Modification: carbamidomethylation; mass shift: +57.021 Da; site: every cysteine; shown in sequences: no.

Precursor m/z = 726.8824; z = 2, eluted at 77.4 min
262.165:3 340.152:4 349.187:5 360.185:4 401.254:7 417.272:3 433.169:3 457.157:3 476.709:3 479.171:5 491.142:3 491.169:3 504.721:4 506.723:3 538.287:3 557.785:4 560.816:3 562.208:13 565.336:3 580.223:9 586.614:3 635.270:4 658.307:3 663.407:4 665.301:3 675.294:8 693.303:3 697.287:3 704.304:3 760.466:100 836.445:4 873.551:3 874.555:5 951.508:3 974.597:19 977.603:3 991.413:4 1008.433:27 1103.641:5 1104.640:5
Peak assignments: 663.407 is y5, 760.466 is y6, 873.551 is y7, 974.597 is y8, 1103.641 is y9, 479.171 is b4, 580.223 is b5, 693.303 is b6, 562.208 is b5-H2O, 675.294 is b6-H2O, 1104.640 is y9 isotope
Best candidate: ADYETIPVYILR
Probability: 90%
PTMs: none
Matched intensity: 57%
Bond coverage: 5 of 11
Protein match: Cadherin-related family member 3 (CDHR3, F1MVQ2)
Position in protein: 526-537
Protein's organism: Bos taurus
Residues whose order the peaks leave open: A1-Y3, V8-R12

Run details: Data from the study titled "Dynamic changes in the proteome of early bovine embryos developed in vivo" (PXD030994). Sample: Bos taurus. Digestion protease: trypsin. Instrument | timsTOF Pro.